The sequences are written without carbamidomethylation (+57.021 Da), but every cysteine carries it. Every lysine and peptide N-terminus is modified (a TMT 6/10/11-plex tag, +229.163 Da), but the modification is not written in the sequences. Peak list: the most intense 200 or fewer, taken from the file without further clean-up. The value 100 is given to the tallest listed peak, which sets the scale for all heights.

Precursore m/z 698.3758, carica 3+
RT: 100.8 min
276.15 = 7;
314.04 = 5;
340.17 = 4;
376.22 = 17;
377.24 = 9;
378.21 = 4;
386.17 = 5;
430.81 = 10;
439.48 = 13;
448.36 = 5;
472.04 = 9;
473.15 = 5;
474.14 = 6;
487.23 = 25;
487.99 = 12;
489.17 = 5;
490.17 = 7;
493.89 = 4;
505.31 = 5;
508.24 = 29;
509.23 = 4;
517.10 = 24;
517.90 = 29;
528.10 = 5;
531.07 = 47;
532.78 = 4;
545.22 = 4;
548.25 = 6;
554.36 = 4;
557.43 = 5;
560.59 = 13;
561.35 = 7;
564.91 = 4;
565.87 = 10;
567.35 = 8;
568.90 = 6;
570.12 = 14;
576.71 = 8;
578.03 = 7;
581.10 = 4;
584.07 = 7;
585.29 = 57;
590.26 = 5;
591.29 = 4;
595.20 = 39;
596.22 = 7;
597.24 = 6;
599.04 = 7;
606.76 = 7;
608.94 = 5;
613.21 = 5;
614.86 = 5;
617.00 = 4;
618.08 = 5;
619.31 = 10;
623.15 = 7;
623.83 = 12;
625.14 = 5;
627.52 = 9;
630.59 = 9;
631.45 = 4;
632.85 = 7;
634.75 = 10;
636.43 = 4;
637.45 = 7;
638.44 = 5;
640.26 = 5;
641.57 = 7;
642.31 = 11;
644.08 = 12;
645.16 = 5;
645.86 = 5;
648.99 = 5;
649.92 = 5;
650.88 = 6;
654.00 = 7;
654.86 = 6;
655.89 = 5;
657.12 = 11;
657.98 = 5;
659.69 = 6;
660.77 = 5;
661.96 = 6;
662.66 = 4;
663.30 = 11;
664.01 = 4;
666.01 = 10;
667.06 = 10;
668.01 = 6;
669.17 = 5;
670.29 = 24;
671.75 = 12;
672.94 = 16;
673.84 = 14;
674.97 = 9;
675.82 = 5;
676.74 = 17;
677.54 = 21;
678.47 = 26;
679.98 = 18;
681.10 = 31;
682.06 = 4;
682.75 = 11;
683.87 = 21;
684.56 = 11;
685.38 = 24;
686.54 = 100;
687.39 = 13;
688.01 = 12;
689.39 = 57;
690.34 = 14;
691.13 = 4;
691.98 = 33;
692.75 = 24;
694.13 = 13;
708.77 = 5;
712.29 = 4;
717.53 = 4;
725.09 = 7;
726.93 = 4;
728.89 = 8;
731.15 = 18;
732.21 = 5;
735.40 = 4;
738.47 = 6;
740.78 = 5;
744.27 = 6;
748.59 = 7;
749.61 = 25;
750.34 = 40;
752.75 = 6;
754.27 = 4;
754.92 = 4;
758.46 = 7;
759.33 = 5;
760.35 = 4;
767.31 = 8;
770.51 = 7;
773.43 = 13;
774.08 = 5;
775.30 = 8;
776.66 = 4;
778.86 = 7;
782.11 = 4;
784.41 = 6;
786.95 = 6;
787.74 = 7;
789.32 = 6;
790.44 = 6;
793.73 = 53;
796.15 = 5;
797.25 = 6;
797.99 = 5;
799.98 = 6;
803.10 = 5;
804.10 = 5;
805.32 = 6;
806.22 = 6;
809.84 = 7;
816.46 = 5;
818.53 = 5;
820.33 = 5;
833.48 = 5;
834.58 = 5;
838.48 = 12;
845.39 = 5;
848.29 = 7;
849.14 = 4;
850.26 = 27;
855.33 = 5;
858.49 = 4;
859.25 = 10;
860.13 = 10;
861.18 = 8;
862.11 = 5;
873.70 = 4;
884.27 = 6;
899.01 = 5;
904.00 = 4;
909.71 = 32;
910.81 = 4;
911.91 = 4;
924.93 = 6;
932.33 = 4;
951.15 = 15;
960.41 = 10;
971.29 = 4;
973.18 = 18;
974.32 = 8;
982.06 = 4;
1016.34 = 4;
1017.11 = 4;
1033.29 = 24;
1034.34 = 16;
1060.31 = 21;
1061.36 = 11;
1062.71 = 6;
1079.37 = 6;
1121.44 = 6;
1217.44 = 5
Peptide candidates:
- TWTLELSPELVSMTTR | secure
Theoretical neutral mass: 2092.1077 Da | Error: -1.0 ppm | Matched intensity: 18% | Organism: Mus musculus | Measured neutral mass: 2092.106 Da
Explained peaks: 793.73 is b12^2+, 750.34 is b11^2+, 595.20 is y5, 909.71 is b14^2+, 508.24 is y4 or y9-H2O^2+, 517.10 is b2 or y9^2+, 1033.29 is y9, 1060.31 is b7, 973.18 is b6, 731.15 is b4, 1034.34 is y9 isotope, 694.13 is y6, 560.59 is y10^2+, 1061.36 is b7 isotope, 974.32 is b6 isotope, 596.22 is y5 isotope, 618.08 is b3, 732.21 is b4 isotope

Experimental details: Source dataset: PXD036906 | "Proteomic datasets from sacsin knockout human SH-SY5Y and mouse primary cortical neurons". Organism(s): Mus musculus. Digestion protease: trypsin. Fragmentation: CID. Fragment tolerance: 0.5 m/z.